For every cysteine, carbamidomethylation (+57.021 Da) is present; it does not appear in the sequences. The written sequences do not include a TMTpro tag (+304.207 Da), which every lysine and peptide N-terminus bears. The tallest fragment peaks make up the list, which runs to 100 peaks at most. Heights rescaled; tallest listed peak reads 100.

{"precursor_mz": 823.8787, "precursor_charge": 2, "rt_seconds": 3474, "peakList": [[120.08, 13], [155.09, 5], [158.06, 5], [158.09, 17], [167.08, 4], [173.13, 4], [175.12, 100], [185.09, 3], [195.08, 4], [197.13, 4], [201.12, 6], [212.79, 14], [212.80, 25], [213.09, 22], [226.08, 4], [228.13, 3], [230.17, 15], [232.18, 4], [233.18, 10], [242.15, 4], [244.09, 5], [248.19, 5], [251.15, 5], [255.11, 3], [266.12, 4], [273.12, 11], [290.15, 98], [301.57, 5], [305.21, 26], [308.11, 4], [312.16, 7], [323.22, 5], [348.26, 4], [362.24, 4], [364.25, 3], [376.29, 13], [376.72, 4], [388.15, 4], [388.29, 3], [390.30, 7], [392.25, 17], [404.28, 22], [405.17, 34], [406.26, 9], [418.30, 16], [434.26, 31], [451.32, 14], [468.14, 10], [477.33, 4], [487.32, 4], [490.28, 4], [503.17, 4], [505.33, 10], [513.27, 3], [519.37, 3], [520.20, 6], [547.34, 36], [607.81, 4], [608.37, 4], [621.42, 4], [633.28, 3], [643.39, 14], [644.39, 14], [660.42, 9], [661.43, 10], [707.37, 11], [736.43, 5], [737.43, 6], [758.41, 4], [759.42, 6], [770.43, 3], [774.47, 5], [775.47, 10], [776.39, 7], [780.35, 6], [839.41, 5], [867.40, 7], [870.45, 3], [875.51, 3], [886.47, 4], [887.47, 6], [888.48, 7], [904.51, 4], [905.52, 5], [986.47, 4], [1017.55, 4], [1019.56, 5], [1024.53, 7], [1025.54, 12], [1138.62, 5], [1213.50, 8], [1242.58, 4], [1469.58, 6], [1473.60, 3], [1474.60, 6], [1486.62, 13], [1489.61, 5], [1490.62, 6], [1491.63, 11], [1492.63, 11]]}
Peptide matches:
* ELCCFLDDDR (confidence 0.99)
Mods: only the fixed ones
Formula: C62[13C]7H108N16[15N]2O24S2
Monoisotopic mass: 1645.7401 Da
Precursor mass error: +1.7 ppm
Intensity explained: 45%
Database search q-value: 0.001
From protein: Coiled-coil domain containing 85C (Ccdc85c, A0A8I5YBH3)
Residues: 90-99
Annotated peaks: immonium F = 120.08 | y1-NH3 = 158.09 | y1 = 175.12 | y2-NH3 = 273.12 | y2 = 290.15 | cleaved tag = 305.21 | internal CF = 308.11 | y3-NH3 = 388.15 | y3 = 405.17 | a1 = 406.26 | b1 = 434.26 | internal CCF = 468.14 | y4-NH3 = 503.17 | y4 = 520.20 | b2 = 547.34 | y5 = 633.28 | b3 = 707.37 | y6 = 780.35 | a4 = 839.41 | b4 = 867.40 | y9 = 1213.50 | b7 = 1242.58

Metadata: Sample species: Rattus norvegicus. Conditions of this sample: material: whole brain. The peptides come from proteins digested with trypsin. MS/MS on Orbitrap Fusion, fragmentation by HCD.